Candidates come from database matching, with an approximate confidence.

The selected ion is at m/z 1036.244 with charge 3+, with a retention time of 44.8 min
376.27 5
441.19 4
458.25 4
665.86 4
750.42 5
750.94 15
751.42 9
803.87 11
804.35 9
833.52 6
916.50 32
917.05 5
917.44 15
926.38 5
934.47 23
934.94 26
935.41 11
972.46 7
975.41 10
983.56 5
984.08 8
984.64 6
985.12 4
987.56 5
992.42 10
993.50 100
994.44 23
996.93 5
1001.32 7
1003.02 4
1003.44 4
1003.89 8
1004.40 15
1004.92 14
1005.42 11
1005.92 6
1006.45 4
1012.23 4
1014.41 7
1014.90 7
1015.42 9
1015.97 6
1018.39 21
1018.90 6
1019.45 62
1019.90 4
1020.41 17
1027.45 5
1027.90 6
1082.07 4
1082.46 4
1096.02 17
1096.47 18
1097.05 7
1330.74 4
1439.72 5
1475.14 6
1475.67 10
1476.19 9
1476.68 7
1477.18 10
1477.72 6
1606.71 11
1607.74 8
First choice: [+229.1629]-ESK[+229.1629]EEETSIDVAGK[+229.1629]PNEVTK[+229.1629]
Reliability: high, 90%
Modified residues: a TMT 6/10/11-plex tag on the N-terminus, a TMT 6/10/11-plex tag on K3, a TMT 6/10/11-plex tag on K14 and a TMT 6/10/11-plex tag on K20; Chemical formula: C123[13C]16H232N28[15N]4O46; Calculated mass: 3105.7217 Da; Bonds covered: 4 of 19; Organism: Homo sapiens; Order not fixed by the main ion series: E1-D10, V11-A12, G13-K14, P15-T19
Fragment ions:
y1: 376.27
y8++: 665.86
y10++: 750.94
b10++: 803.87
y6: 916.50
b14++: 1096.47
y8: 1330.74
b10: 1606.71
b10 M+1: 1607.74

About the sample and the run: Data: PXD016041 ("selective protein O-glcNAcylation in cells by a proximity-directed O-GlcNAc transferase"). The material is from Homo sapiens. The peptides come from proteins digested with trypsin. Fragmentation: CID; instrument: LTQ Orbitrap. MS2 resolution: low (0.5 m/z tolerance).